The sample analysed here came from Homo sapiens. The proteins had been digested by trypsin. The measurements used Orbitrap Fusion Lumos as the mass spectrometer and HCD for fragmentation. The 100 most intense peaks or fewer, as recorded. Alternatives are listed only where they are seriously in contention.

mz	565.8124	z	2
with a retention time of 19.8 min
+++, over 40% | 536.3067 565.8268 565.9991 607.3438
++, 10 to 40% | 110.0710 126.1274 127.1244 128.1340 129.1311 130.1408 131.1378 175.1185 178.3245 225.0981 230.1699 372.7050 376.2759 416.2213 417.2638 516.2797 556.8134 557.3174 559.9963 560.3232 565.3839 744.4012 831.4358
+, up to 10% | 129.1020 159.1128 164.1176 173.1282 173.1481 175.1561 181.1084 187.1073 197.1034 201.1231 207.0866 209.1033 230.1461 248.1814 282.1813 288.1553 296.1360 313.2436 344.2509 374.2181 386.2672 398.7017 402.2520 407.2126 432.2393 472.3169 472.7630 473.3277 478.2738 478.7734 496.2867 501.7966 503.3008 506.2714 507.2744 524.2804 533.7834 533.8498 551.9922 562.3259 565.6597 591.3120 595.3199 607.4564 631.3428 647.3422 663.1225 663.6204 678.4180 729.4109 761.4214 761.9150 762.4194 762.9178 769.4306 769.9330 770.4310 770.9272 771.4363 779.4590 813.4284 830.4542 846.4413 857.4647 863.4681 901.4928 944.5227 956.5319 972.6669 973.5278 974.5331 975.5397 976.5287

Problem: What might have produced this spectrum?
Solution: VSLSHAC(+57.02)K(+229.16) (confidence 0.99)

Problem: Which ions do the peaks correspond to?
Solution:
607.3438 y3
536.3067 y2
372.7050 y4^2+
126.1274 reporter
128.1340 reporter
129.1311 reporter
230.1699 tag ion
130.1408 reporter
127.1244 reporter
376.2759 y1
416.2213 y5^2+
744.4012 y4
110.0710 immonium H
831.4358 y5
131.1378 reporter
516.2797 y7^2+
225.0981 SH internal
556.8134 precursor-H2O^2+
557.3174 precursor-H2O^2+ M+1
496.2867 a5
472.7630 y6^2+
209.1033 HA internal
282.1813 b3-H2O
187.1073 b2
595.3199 b6
173.1282 SL-CO internal
524.2804 b5
506.2714 b5-H2O
296.1360 SHA internal
407.2126 y5-H2O^2+
197.1034 SH-CO internal
813.4284 y5-H2O
288.1553 SLS internal
944.5227 y6
181.1084 HA-CO internal
201.1231 SL internal
207.0866 SH-H2O internal
159.1128 a2

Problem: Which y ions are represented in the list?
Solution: y1, y2, y3, y4, y5, y6 and y7.